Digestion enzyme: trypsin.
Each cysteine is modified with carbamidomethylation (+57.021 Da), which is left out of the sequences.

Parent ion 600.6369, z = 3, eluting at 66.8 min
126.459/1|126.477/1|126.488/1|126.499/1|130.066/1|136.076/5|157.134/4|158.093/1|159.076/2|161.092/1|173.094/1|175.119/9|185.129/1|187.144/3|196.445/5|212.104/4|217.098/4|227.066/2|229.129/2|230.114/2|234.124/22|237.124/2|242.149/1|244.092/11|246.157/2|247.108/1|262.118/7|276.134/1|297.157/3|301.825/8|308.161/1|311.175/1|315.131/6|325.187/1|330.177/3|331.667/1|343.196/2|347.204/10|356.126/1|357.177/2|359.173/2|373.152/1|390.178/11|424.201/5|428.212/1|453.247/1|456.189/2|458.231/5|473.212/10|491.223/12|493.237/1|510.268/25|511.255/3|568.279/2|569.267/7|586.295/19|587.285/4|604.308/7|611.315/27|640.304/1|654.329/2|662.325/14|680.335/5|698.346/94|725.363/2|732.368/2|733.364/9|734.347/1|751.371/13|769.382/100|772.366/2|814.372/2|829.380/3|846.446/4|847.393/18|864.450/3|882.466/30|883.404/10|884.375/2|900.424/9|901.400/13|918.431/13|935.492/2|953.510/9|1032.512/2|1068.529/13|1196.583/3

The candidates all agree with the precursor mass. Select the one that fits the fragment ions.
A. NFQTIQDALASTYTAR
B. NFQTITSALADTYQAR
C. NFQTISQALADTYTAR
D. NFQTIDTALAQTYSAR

A
Count of matched b and y ions: 18 for A, 7 for B, 10 for C and 8 for D.

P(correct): 99%
What each peak is: 136.076 is imm Y; 157.134 is int. AL-CO; 158.093 is y1-NH3; 159.076 is int. AS; 173.094 is int. TA; 175.119 is y1; 185.129 is int. AL; 212.104 is int. QT-H2O; 229.129 is y2-NH3; 230.114 is int. QT; 234.124 is a2; 242.149 is int. IQ; 244.092 is int. QD; 246.157 is y2; 262.118 is b2; 276.134 is int. FQ; 297.157 is y5-H2O(2+); 315.131 is int. QDA; 325.187 is int. QTI-H2O; 330.177 is y3-NH3; 343.196 is int. QTI; 347.204 is y3; 357.177 is int. IQD; 373.152 is b3-NH3; 390.178 is b3; 428.212 is int. IQDA; 473.212 is b4-H2O; 491.223 is b4; 493.237 is y4-NH3; 510.268 is y4; 586.295 is b5-H2O; 587.285 is b5-NH3; 604.308 is b5; 611.315 is y5; 680.335 is y6-H2O; 698.346 is y6; 732.368 is b6; 751.371 is y7-H2O; 769.382 is y7; 829.380 is b7-H2O; 847.393 is b7; 864.450 is y8-H2O; 882.466 is y8; 900.424 is b8-H2O; 901.400 is b8-NH3; 918.431 is b8; 935.492 is y9-H2O; 953.510 is y9; 1068.529 is y10; 1196.583 is y11